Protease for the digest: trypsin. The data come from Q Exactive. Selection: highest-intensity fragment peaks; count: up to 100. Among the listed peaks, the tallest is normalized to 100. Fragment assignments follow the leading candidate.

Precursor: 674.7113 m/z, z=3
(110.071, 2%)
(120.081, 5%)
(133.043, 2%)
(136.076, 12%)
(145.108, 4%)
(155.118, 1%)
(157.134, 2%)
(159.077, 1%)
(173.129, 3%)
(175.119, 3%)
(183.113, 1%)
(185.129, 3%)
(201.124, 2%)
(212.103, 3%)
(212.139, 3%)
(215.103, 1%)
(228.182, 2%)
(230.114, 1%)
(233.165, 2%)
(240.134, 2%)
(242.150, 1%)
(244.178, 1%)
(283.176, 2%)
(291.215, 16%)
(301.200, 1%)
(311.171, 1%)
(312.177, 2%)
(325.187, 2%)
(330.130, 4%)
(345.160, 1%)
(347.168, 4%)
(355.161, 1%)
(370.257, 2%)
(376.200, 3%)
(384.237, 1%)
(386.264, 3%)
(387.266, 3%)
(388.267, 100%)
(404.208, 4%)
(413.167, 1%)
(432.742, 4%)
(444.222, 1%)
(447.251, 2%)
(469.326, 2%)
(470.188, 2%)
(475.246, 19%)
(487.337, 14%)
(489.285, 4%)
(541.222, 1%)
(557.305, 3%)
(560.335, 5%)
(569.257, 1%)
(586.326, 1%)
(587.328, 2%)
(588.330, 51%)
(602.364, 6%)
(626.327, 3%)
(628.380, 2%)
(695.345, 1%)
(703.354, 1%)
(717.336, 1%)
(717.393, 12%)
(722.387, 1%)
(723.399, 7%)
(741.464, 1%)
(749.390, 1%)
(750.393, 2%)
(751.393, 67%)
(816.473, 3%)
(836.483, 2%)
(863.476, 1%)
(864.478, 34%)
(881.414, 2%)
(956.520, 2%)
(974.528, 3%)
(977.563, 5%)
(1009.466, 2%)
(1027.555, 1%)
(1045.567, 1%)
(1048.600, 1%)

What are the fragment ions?
291.215 y1 +K(+144.10), 388.267 y2 +P, 487.337 y3 +V, 602.364 y4 +D, 717.393 y5 +D, 974.528 y8 +GTV, 1045.567 y9 +A, 244.178 b1 +(+144.10)-V, 404.208 b2 +C(+57.02), 475.246 b3 +A, 588.330 b4 +L, 751.393 b5 +Y, 864.478 b6 +I, 977.563 b7 +L, 1048.600 b8 +A, 370.257 y2-H2O, 469.326 y3-H2O, 956.520 y8-H2O, 1027.555 y9-H2O, 447.251 a3, 560.335 a4, 723.399 a5, 836.483 a6, 157.134 internal AL-CO, 159.077 internal GT, 173.129 internal TV-CO, 183.113 internal TV-H2O, 185.129 internal AL, 201.124 internal TV, 212.103 internal AGT-H2O, 215.103 internal VD, 230.114 internal AGT, 242.150 internal LAG, 330.130 internal VDD, 345.160 internal C(+57.02)AL, 133.043 imm. C(cam), 136.076 imm. Y, 145.108 whole tag

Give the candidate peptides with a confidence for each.
#1 (+144.10)-VC(+57.02)ALYILAGTVDDVPK(+144.10) [99%]

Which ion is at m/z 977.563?
The peak at m/z 977.563 comes from b7, that is, the first 7 residues (VCALYIL), charge 1+.

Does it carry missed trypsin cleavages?
None.

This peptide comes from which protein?
Malectin (Mlec, Q6ZQI3), residues 204 to 219.